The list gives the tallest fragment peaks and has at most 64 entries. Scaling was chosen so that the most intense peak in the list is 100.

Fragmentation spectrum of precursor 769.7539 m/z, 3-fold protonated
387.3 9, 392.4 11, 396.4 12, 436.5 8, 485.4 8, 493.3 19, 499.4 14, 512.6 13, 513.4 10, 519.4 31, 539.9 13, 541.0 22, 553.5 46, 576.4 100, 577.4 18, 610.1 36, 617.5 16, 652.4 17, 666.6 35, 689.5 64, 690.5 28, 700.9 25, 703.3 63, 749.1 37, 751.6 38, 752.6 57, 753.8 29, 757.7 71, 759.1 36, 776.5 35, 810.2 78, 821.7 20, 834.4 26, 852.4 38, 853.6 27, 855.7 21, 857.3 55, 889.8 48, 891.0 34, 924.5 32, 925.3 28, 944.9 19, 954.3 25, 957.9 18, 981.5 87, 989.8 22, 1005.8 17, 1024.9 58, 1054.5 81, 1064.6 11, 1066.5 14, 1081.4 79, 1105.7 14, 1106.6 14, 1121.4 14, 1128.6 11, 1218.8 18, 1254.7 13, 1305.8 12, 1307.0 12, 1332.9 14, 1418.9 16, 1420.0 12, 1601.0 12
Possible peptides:
#1 SLPPFFYPLNELISIGQMIK (confidence 90%)
Elemental formula: C111H171N23O28S | Precursor mass error: +0.6 ppm | Matched intensity: 38% | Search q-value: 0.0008 | Protein: Transcriptional regulator, GntR family protein (NWMN_1186, A0A0H3K8E7) | Protein positions: 71-90 | Precursor neutral mass: 2306.240 Da | Residues whose order the peaks leave open: S1-L2, P4-Y7, P8-E11, S14-I15, Q17-M18
Marked peaks: 519.4 is y4; 576.4 is y5; 577.4 is y5+i; 689.5 is y6 or b6; 757.7 is b13-H2O(2+); 776.5 is y7; 810.2 is y14(2+) or b14(2+); 852.4 is b7; 1005.8 is y17(2+); 1024.9 is b18(2+); 1054.5 is y18(2+); 1081.4 is b19(2+); 1305.8 is b11; 1307.0 is b11+i; 1418.9 is b12; 1420.0 is b12+i; 1601.0 is b14-H2O or y14-H2O

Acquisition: The material is from Staphylococcus aureus subsp. aureus str. Newman. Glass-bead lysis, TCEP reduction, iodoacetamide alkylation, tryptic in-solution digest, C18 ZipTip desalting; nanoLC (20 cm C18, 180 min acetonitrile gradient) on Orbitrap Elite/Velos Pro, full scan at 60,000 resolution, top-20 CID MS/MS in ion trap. Digestion protease: trypsin. MS2 resolution: low (0.5 m/z tolerance).